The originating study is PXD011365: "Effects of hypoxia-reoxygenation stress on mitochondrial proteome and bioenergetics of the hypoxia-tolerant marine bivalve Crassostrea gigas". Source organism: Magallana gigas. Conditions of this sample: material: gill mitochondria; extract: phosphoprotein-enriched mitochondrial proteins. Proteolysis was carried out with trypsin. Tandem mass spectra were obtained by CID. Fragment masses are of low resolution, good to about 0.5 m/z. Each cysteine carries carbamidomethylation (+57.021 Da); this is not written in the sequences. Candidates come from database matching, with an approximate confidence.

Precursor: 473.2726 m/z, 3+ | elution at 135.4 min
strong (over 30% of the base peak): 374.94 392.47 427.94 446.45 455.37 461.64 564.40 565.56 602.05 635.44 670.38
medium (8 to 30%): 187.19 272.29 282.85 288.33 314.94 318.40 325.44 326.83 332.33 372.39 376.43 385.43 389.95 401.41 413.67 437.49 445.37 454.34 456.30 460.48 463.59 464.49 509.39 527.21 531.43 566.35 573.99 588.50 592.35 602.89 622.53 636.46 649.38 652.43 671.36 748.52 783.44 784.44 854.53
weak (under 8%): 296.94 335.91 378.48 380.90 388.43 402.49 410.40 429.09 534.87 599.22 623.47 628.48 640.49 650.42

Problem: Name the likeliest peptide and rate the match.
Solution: TGLPETAIAYILR
Chance of being right: 0.99

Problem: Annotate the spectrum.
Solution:
ion	m/z
y2	288.33
y3	401.41
y4	564.40
y4²⁺	282.85
y5	635.44
y5²⁺	318.40
y6	748.52
y6²⁺	374.94
y7²⁺	410.40
y10²⁺	573.99
b3	272.29
b6	599.22
b7	670.38
b7²⁺	335.91
b8	783.44
b8²⁺	392.47
b9	854.53
b9²⁺	427.94
b10²⁺	509.39
b12²⁺	622.53
b7-H2O²⁺	326.83
y3 M+1	402.49
y4 M+1	565.56
y5 M+1	636.46
b7 M+1	671.36
b8 M+1	784.44

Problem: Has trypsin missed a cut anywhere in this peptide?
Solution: None present.

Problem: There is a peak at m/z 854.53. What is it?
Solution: The peak at m/z 854.53 belongs to b9, i.e. the first 9 residues (TGLPETAIA), charge 1+.

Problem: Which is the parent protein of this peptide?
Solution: Protein kinase domain-containing protein (A0A8W8N5D6), residues 154 to 166; the same sequence is also encoded elsewhere (other genes: 4).

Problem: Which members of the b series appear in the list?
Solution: b3, b6, b7, b8, b9, b10 and b12.